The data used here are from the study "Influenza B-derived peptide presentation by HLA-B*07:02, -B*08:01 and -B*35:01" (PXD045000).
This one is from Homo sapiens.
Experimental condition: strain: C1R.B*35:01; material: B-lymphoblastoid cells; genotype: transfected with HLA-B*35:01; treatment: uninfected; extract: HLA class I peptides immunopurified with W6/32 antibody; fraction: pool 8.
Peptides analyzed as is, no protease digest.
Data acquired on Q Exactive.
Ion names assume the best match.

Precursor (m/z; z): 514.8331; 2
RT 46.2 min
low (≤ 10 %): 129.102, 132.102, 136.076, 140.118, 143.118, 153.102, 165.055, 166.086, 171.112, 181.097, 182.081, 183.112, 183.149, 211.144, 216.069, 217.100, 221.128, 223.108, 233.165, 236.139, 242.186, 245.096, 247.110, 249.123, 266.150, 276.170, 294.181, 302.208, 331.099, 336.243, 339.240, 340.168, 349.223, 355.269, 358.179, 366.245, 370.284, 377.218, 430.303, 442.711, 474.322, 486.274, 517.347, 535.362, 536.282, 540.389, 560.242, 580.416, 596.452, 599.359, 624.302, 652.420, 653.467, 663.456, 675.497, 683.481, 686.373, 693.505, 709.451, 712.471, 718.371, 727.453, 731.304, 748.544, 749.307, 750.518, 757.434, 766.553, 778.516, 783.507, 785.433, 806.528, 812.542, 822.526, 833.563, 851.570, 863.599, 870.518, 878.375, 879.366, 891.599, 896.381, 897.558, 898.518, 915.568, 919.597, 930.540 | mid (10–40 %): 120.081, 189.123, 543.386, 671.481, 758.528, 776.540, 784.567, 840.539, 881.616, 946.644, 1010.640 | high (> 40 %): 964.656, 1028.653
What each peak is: {"y1": 132.102, "y2-H2O": 171.112, "b2-CH4SO": 181.097, "y2": 189.123, "a2": 217.100, "b2": 245.096, "b3-CH4SO": 294.181, "y3": 302.208, "y6²⁺": 336.243, "int PIK": 339.240, "b3-H2O": 340.168, "int IKL": 355.269, "b3": 358.179, "int KLK": 370.284, "y4": 430.303, "b4": 486.274, "b5-CH4SO": 535.362, "y5": 543.386, "int PIKLK": 580.416, "b5": 599.359, "b6-CH4SO": 663.456, "y6": 671.481, "int PIKLKI": 693.505, "b6": 727.453, "b7-CH4SO": 776.540, "y7": 784.567, "a7": 812.542, "b7-H2O": 822.526, "b8-CH4SO": 833.563, "b7": 840.539, "y8": 881.616, "b8": 897.558, "prec": 1028.653}
Call: M(ox)PIKLKIGL
Match probability: 99%
Modified residues: oxidation on M1
Formula: C48H89N11O11S
Theoretical neutral mass: 1027.6464 Da
Explained intensity: 49%
Backbone bonds with an ion: 8 of 8
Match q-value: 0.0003
Neutral mass: 1027.652 Da